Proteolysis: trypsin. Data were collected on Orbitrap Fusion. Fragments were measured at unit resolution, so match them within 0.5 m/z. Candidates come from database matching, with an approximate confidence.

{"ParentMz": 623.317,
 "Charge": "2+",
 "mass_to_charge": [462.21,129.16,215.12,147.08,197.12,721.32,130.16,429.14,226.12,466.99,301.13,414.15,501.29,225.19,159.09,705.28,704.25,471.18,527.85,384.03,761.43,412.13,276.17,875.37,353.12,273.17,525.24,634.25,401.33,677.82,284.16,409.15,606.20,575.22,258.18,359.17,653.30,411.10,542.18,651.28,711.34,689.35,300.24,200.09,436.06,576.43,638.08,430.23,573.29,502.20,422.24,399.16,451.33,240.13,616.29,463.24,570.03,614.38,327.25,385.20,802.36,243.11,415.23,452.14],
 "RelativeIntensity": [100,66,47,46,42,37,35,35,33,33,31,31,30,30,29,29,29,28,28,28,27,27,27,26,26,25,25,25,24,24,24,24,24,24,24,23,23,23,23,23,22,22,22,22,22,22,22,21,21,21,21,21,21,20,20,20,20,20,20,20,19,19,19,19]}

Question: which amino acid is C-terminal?
That is lysine (K).

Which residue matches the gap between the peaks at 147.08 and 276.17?
The difference is 129.09, which corresponds to glutamate (E), residue mass 129.04.

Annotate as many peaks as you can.
147.08 (y1 +K), 276.17 (y2 +E), 462.21 (y3 +W), 575.22 (y4 +I), 761.43 (y5 +W), 875.37 (y6 +N), 243.11 (b2 +EL), 129.16 (y1-H2O), 225.19 (b2-H2O), 353.12 (b3-H2O), 653.30 (b5-H2O), 215.12 (a2), 614.38 (parent-H2O 2+), 159.09 (imm. W), 463.24 (y3 isotope)

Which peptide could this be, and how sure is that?
1. ELQNWIWEK - 99%

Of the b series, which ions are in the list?
b2.

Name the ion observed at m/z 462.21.
The identity of the m/z 462.21 peak is y3: the last 3 residues (WEK), charge 1+.

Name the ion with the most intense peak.
m/z 462.21 is assigned as y3, that is, the last 3 residues (WEK), charge 1+.

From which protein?
TPR repeat (Tery_4958, Q10V52), residues 1247 to 1255 (other genes whose proteins hold it: 1).